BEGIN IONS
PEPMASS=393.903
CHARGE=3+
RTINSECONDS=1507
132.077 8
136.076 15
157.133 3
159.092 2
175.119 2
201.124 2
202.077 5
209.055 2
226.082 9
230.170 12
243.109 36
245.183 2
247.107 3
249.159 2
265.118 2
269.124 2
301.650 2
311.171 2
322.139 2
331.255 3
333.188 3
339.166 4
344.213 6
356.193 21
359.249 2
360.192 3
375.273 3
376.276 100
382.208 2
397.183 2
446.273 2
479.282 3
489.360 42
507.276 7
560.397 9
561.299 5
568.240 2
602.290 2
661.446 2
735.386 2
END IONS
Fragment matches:
imm. Y	136.076
b2-NH3	226.082
tag ion	230.170
b2	243.109
y2 2+	245.183
int. YT-H2O	247.107
int. YT	265.118
b3-NH3	339.166
b3	356.193
y1-NH3	359.249
y1	376.276
y2	489.360
y3	560.397
b5-H2O	602.290
y4	661.446
Ranking:
1) NQLYTALK(+229.16) 99%
Modifications: a TMT 6/10/11-plex tag on K8; Chemical formula: C51[13C]4H91N12[15N]O15; Intensity explained: 77%; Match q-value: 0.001; Precursor neutral mass: 1178.687 Da; Order not shown by the fragments: N1-Q2

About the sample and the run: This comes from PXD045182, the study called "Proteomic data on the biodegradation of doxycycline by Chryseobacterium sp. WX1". The sample is from Chryseobacterium sp. P567. Sample conditions: strain: WX1; material: cells; time: 24 h; medium: doxycycline degradation medium. Digestion enzyme: trypsin. Mass spectrometer Orbitrap Exploris 480, fragmentation HCD.